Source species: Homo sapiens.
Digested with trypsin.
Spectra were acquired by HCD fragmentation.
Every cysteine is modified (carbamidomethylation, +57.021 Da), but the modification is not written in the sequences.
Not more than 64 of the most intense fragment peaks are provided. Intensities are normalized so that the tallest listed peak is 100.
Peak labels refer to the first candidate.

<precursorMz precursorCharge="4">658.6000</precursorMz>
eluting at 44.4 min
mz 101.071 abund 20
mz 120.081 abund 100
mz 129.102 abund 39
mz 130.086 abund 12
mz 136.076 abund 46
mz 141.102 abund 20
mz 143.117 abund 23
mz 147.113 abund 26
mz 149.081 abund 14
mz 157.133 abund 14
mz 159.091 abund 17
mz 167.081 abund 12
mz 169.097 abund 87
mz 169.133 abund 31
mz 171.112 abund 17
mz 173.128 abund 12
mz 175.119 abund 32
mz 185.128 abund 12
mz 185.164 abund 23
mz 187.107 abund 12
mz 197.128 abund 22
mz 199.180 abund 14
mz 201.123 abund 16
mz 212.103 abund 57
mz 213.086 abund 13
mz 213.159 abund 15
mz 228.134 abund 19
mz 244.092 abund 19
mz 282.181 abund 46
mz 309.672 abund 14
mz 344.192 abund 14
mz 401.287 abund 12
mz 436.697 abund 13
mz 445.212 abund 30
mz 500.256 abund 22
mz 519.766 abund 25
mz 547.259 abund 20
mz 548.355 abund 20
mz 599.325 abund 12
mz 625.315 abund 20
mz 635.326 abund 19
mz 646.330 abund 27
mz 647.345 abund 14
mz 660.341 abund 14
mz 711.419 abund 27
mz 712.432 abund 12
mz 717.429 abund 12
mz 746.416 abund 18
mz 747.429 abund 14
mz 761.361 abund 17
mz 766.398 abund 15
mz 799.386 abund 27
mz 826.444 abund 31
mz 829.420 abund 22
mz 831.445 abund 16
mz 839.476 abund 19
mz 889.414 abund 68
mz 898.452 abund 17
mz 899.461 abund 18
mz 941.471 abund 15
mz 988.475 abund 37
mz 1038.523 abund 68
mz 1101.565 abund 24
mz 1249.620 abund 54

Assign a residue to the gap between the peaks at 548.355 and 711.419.
Difference 163.064, in line with tyrosine (Y) (residue mass 163.063).

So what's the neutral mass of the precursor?
2630.371 Da = 4 × (m/z − 1.00728).

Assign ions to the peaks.
175.119 → y1
401.287 → y3
548.355 → y4
711.419 → y5
826.444 → y6
941.471 → y7
1038.523 → y8
519.766 → y8++
1249.620 → y10
625.315 → y10++
547.259 → b4
646.330 → b5
889.414 → b7
445.212 → b7++
988.475 → b8
1101.565 → b9
635.326 → b11++
436.697 → b7-NH3++
141.102 → int. PA-CO
157.133 → int. AL-CO
169.097 → int. PA
185.128 → int. AL
185.164 → int. VL-CO
212.103 → int. PN
213.086 → int. PD
213.159 → int. VL
228.134 → int. VQ
244.092 → int. EN
282.181 → int. LPA
101.071 → Imm-Q
120.081 → Imm-F
136.076 → Imm-Y

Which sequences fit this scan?
FRENVQDVLPALPNPDDYFLLR
How sure: 0.90

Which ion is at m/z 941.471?
What appears at m/z 941.471 is y7, namely the last 7 residues (DDYFLLR), charge 1+.